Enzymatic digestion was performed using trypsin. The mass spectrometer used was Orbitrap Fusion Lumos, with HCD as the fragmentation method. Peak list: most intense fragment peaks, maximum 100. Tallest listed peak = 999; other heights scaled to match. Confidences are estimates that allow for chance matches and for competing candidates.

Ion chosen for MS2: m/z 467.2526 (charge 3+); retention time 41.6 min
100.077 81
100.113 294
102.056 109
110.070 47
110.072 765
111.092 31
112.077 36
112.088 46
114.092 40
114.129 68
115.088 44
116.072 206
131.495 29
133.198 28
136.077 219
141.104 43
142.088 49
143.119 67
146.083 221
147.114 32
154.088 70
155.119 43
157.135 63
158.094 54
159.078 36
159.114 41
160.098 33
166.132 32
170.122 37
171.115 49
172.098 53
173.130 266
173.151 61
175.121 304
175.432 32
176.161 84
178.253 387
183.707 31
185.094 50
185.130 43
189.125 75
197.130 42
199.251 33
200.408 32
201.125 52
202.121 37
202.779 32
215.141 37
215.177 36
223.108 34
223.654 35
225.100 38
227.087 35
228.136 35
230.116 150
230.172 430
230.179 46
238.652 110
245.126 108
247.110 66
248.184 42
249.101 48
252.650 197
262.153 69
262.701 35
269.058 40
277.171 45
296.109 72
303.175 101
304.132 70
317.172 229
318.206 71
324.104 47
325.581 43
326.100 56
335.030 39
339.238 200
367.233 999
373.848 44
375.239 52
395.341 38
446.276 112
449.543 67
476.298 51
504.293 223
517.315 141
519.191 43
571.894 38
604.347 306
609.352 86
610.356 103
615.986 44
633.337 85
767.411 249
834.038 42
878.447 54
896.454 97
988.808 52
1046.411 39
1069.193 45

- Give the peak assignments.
  y1: 175.121
y2: 262.153
y3: 375.239
y4: 446.276
y5: 517.315
y6: 604.347
y7: 767.411
y8: 896.454
b1: 367.233
b2: 504.293
b2++: 252.650
b3: 633.337
b3++: 317.172
y1-NH3: 158.094
y2-NH3: 245.126
y8-H2O: 878.447
a1: 339.238
a2: 476.298
internal AI-CO: 157.135
internal SA: 159.078
internal IS-CO: 173.130
internal AI: 185.130
internal IS: 201.125
internal SAA: 230.116
Imm-E: 102.056
Imm-H: 110.072
Imm-R-NH3: 112.088
Imm-Y: 136.077
tag ion: 230.172

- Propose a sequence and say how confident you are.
  (tmt)-HHEYSAAISR
ID confidence: 0.99

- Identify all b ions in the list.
  b1, b2 and b3.

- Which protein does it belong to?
  Nuclease SbcCD subunit C (Dhaf_0760, B8FW38), residues 513 to 522.

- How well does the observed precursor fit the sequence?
  The deviation from the calculated m/z of 467.2475 is +10.9 ppm.